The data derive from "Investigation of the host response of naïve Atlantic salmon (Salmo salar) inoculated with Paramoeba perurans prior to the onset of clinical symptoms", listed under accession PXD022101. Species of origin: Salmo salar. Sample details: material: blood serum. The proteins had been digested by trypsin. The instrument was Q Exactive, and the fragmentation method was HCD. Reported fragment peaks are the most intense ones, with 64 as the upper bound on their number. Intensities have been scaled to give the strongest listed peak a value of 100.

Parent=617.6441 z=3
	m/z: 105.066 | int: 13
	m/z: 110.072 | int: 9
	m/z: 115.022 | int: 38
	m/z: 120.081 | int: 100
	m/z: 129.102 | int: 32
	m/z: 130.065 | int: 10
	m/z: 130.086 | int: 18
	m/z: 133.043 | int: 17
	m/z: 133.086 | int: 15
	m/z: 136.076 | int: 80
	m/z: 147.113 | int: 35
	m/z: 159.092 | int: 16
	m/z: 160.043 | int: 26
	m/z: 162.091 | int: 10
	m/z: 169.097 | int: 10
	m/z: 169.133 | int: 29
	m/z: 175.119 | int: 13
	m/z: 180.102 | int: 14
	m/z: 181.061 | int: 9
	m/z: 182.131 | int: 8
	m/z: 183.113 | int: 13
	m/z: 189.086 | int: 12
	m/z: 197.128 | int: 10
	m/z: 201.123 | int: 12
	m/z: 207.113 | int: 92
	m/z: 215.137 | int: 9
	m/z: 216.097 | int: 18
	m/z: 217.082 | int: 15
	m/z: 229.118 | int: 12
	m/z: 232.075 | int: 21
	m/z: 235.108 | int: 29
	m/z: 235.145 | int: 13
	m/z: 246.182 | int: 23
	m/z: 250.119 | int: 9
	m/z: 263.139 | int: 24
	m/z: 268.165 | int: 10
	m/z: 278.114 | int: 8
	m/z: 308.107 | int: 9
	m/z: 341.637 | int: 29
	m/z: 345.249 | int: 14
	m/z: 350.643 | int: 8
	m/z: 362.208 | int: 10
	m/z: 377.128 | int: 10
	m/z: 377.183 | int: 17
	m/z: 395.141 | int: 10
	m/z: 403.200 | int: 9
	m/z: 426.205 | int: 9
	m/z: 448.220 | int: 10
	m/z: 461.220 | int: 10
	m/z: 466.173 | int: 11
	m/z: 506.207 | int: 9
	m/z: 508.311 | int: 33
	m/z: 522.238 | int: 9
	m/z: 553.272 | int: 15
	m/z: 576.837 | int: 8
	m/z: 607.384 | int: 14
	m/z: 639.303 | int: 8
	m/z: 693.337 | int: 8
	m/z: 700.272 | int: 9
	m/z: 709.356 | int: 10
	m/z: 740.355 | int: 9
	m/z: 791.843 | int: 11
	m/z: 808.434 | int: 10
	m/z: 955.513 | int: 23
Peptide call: SFAC(+57.02)FSPVANYVYVVK 98%
PTMs: carbamidomethylation on C4 | Theoretical neutral mass: 1849.9073 Da | Error: +1.7 ppm | Bond coverage: 9 of 15 | Source protein: Complement C4-B (LOC106581002, A0A1S3NRS7) | Protein positions: 1584-1599 | Organism: Salmo salar | Precursor neutral mass: 1849.910 Da
Peak assignments: 120.081 is imm. F, 129.102 is y1-H2O+, 130.086 is y1-NH3+, 133.043 is imm. C(cam), 136.076 is imm. Y, 147.113 is y1+, 169.133 is PV-CO internal, 197.128 is PV internal, 207.113 is a2+, 232.075 is AC(+57.02) internal, 235.108 is b2+, 235.145 is YV-CO internal, 246.182 is y2+, 250.119 is NY-CO internal, 263.139 is YV internal, 268.165 is PVA internal, 278.114 is NY internal, 308.107 is C(+57.02)F internal, 345.249 is y3+, 362.208 is VYV internal, 377.128 is C(+57.02)FS-H2O internal, 377.183 is NYV internal, 395.141 is C(+57.02)FS internal, 426.205 is YVY internal, 448.220 is VANY internal, 466.173 is b4+, 508.311 is y4+, 607.384 is y5+, 700.272 is b6+, 955.513 is y8+